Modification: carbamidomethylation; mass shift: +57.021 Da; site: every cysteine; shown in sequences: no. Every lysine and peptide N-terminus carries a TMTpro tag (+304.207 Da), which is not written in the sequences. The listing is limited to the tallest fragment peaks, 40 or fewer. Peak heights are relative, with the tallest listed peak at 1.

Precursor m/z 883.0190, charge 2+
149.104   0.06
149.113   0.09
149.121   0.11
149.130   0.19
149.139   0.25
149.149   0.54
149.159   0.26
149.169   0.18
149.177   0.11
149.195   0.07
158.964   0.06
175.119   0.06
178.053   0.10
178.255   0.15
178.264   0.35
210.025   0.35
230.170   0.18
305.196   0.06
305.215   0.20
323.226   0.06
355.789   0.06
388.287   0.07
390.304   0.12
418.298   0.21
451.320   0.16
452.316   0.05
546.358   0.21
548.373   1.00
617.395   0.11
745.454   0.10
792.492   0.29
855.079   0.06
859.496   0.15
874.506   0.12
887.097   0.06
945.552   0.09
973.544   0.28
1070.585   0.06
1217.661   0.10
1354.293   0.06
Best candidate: LQAQNNPFPK
Confidence in the match: 99%
Elemental formula: C68[13C]14H131N17[15N]4O21; Monoisotopic mass: 1764.0179 Da; Error: +3.1 ppm; Explained intensity: 46%; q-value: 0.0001; Observed mass: 1764.023 Da; Order not fixed by the main ion series: none
Explained peaks:
451.32 → y1
548.37 → y2
792.49 → y4
418.30 → b1
546.36 → b2
617.40 → b3
745.45 → b4
859.50 → b5
973.54 → b6
1070.59 → b7
1217.66 → b8
390.30 → a1
874.51 → p-NH3(2+)
305.22 → cleaved tag

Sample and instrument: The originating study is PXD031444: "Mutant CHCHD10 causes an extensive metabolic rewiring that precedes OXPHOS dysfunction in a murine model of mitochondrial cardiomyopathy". Source organism: Mus musculus. The peptides result from digestion with trypsin. Note that the data were acquired on Orbitrap Fusion Lumos with HCD fragmentation.